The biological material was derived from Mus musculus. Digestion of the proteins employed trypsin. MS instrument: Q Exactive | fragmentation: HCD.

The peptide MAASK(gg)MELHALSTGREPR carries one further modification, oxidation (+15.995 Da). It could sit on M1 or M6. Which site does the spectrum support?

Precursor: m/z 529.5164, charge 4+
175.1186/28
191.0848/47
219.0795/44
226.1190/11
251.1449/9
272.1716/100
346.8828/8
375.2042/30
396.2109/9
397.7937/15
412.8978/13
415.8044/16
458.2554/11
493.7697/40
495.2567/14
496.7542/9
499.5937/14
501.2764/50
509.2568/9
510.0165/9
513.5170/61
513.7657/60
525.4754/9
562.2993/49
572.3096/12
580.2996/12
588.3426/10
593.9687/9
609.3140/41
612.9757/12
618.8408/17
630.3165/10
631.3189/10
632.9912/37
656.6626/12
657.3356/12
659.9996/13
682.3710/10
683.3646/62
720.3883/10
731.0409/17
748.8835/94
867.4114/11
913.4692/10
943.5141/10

When tested against b2 at 219.0795, y15+++ at 609.3140 and y13++ at 748.8835, the placement at M1 holds and the placement at M6 does not. Modified at M1: M(ox)AASK(gg)MELHALSTGREPR.

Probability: 0.99
Ion assignments: 272.1716 -> y2, 748.8835 -> y13++, 683.3646 -> y12++, 513.5170 -> p-CH4SO++++, 513.7657 -> p-CH4SO++++ isotope, 562.2993 -> y10++, 191.0848 -> a2, 219.0795 -> b2, 609.3140 -> y15+++, 493.7697 -> y9++, 632.9912 -> y16+++, 375.2042 -> y10+++, 175.1186 -> y1, 618.8408 -> y11++, 499.5937 -> y13+++, 412.8978 -> y11+++, 580.2996 -> y14+++, 656.6626 -> y17+++, 458.2554 -> y8++, 226.1190 -> b3-CH4SO, 913.4692 -> y15++